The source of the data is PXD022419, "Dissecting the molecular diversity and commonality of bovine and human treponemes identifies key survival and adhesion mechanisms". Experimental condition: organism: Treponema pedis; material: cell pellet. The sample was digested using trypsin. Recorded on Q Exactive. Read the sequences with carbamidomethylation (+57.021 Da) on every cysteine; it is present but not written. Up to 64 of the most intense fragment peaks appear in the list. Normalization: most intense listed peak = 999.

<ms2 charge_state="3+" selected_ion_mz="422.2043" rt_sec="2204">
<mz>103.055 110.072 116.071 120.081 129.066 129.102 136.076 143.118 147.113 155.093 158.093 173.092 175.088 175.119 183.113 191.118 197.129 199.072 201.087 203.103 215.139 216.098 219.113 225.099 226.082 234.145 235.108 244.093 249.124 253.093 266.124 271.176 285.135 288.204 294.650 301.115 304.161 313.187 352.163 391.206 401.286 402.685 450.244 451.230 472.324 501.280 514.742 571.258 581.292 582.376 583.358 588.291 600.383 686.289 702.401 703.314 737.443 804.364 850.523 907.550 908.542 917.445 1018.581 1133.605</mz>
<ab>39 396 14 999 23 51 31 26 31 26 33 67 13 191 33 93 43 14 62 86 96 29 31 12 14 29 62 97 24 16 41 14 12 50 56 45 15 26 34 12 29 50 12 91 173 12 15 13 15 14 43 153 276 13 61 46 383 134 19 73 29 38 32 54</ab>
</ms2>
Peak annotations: imm. H 110.072 | imm. F 120.081 | y1-NH3 158.093 | AE-CO internal 173.092 | y1 175.119 | a2 191.118 | IT-H2O internal 197.129 | AE internal 201.087 | IT internal 215.139 | b2 219.113 | DH-CO internal 225.099 | DH internal 253.093 | HF internal 285.135 | y4^2+ 294.650 | y2 304.161 | y5^2+ 352.163 | y6^2+ 402.685 | y3 451.230 | y8-H2O^2+ 514.742 | y4-NH3 571.258 | y4 588.291 | y5-NH3 686.289 | y5 703.314 | y6 804.364 | y7 917.445
Sequence: FAEITDHFER (confidence 99%)
Modifications: none | Formula: C57H81N15O18 | Precursor mass error: +2.1 ppm | Share of listed intensity explained: 57% | Protein match: Iron ABC transporter substrate-binding protein (TPE_0289, S5ZRV8) | Protein positions: 34-43 | Precursor neutral mass: 1263.591 Da
Probable second peptide in the scan: INEGLHQALLR/3 at m/z 421.91, with y2 288.204 | y3 401.286 | y4 472.324 | y5 600.383 | y6 737.443 | y7 850.523 | y8 907.550